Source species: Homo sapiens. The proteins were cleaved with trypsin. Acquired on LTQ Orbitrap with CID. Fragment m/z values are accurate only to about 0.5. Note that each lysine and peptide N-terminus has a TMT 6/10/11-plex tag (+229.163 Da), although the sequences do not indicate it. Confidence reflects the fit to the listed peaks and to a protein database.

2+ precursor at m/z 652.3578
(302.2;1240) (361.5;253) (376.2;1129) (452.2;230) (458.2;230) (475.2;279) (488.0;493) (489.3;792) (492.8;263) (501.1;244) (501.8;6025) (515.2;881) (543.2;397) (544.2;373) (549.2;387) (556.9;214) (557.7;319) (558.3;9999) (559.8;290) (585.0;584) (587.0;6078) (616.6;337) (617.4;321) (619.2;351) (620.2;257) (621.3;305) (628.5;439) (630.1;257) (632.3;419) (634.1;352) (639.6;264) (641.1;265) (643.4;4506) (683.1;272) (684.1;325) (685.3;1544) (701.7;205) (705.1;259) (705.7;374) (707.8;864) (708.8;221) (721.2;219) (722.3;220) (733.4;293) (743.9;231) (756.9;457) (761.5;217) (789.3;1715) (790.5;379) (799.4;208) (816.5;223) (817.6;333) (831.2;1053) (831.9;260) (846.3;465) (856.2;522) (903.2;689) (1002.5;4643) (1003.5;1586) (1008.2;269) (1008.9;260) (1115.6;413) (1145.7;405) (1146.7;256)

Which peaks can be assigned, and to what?
y3 302.2, y5 458.2, b2 488.0, y6 515.2, b3 619.2, precursor-18(2+) 643.4, y8 685.3, b5 789.3, b5 M+1 790.5, y9 816.5, b6 846.3, b7 903.2, b8 1002.5, b8 M+1 1003.5, b9 1115.6

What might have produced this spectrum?
* EEMGIGGVLGL | near certain

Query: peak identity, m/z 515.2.
The signal at m/z 515.2 corresponds to y6, namely the last 6 residues (GGVLGL), charge 1+.

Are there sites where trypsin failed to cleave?
Missed cleavages: none.

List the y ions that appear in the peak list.
y3, y5, y6, y8 and y9.

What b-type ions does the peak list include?
b2, b3, b5, b6, b7, b8 and b9.